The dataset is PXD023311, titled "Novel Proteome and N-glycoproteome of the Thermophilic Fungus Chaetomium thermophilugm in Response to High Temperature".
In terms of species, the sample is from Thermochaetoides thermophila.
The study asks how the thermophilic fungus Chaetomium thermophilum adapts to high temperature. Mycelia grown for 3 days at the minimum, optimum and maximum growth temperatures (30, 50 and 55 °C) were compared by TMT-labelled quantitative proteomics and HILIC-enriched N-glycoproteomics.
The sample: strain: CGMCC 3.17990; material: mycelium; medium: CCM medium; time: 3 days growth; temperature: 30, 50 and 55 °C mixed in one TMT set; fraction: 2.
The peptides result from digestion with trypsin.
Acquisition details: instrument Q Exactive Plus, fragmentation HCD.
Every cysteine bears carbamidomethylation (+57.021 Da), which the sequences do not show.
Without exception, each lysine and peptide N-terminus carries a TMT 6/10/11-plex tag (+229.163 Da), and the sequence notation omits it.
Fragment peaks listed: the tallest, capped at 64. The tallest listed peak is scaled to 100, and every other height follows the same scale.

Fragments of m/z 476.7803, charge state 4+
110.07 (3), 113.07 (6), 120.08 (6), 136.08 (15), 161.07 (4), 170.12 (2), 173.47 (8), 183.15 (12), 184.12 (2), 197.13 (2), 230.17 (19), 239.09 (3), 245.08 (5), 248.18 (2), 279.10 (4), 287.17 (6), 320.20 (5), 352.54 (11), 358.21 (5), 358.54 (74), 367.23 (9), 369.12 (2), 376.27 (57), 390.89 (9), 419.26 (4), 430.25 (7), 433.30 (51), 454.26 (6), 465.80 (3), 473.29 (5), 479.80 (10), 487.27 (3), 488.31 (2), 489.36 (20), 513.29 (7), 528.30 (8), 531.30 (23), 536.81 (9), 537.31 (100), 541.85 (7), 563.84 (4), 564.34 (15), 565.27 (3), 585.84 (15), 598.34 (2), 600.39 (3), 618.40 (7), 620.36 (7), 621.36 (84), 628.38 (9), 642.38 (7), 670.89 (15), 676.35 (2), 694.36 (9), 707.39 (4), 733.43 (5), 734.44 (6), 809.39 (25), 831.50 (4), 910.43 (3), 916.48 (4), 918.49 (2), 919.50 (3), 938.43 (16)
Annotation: 376.27 y1+, 433.30 y2+, 564.34 y3+, 621.36 y4+, 734.44 y5+, 831.50 y6+, 367.23 b1+, 184.12 b1++, 454.26 b2+, 479.80 b4++, 320.20 b4+++, 537.31 b5++, 358.54 b5+++, 585.84 b6++, 390.89 b6+++, 642.38 b7++, 670.89 b8++, 528.30 b5-H2O++, 473.29 int(KD), 620.36 int(FKD), 707.39 int(SFKD), 110.07 imm H, 120.08 imm F, 230.17 whole tag
Rank 1: HSFKDPIGMGK (confidence 99%)
Modified residues: only the fixed ones; Mass error: -2.0 ppm; Share of listed intensity explained: 66%; Bonds covered: 9 of 10; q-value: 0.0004; From protein: alpha-glucosidase (CTHT_0064960, G0SG42); Position in protein: 458-468; Order not shown by the fragments: F3-K4